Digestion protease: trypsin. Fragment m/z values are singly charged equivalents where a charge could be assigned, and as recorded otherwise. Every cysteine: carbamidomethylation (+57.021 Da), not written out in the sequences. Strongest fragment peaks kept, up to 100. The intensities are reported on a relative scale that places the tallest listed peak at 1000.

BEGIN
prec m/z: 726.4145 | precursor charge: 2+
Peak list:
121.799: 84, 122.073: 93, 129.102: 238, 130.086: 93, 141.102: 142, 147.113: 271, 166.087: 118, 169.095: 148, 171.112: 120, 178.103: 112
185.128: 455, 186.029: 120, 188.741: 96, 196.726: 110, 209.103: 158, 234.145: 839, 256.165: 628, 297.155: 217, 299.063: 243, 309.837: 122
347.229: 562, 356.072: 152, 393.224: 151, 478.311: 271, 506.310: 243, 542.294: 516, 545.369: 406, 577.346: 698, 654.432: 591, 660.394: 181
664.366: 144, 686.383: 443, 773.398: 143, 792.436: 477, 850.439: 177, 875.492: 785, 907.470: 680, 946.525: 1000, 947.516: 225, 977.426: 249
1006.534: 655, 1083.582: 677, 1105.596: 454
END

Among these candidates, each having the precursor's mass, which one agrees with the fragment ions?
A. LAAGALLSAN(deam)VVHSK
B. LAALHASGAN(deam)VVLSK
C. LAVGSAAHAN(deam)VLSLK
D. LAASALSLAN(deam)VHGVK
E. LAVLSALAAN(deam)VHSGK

B = LAALHASGAN(deam)VVLSK. For the b and y ions, the match counts are 4 for A, 17 for B, 4 for C, 3 for D and 2 for E.

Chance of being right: 0.99
Fragment annotation:
147.113 y1+
234.145 y2+
347.229 y3+
545.369 y5+
660.394 y6+
875.492 y9+
946.525 y10+
1083.582 y11+
542.294 y11++
185.128 b2+
256.165 b3+
506.310 b5+
577.346 b6+
792.436 b9+
907.470 b10+
1006.534 b11+
1105.596 b12+
129.102 y1-H2O+
130.086 y1-NH3+
478.311 a5+
209.103 internal-HA
393.224 internal-AALH